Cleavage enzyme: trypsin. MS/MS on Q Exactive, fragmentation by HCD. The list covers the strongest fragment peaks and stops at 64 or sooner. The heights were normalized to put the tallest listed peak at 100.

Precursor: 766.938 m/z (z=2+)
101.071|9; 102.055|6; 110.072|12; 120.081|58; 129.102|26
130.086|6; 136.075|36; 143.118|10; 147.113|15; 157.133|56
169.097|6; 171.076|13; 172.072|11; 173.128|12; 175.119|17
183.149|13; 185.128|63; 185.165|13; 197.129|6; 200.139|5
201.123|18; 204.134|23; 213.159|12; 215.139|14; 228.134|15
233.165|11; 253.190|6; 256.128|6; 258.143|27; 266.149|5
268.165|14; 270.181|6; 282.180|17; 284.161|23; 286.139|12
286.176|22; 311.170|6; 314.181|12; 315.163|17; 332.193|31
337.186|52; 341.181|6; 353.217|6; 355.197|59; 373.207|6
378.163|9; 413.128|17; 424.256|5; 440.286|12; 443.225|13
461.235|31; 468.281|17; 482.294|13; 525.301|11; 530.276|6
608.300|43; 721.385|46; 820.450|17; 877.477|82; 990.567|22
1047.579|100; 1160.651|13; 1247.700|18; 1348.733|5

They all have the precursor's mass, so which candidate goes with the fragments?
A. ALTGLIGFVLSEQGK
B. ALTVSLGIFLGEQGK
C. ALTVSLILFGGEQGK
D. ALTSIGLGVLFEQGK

It's D: ALTSIGLGVLFEQGK. Matched b and y fragment ions: 8 for A, 8 for B, 8 for C and 16 for D.

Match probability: 0.99
Matched peaks: 147.113 is y1, 204.134 is y2, 332.193 is y3, 461.235 is y4, 608.300 is y5, 721.385 is y6, 820.450 is y7, 877.477 is y8, 990.567 is y9, 1047.579 is y10, 1160.651 is y11, 1247.700 is y12, 1348.733 is y13, 185.128 is b2, 286.176 is b3, 373.207 is b4, 129.102 is y1-H2O, 130.086 is y1-NH3, 314.181 is y3-H2O, 315.163 is y3-NH3, 443.225 is y4-H2O, 268.165 is b3-H2O, 355.197 is b4-H2O, 468.281 is b5-H2O, 525.301 is b6-H2O, 157.133 is a2, 173.128 is internal-SI-CO, 185.165 is internal-VL-CO, 197.129 is internal-LT-H2O, 201.123 is internal-SI, 213.159 is internal-VL, 215.139 is internal-LT, 228.134 is internal-GLG, 258.143 is internal-SIG, 270.181 is internal-LGV, 101.071 is imm. Q, 102.055 is imm. E, 120.081 is imm. F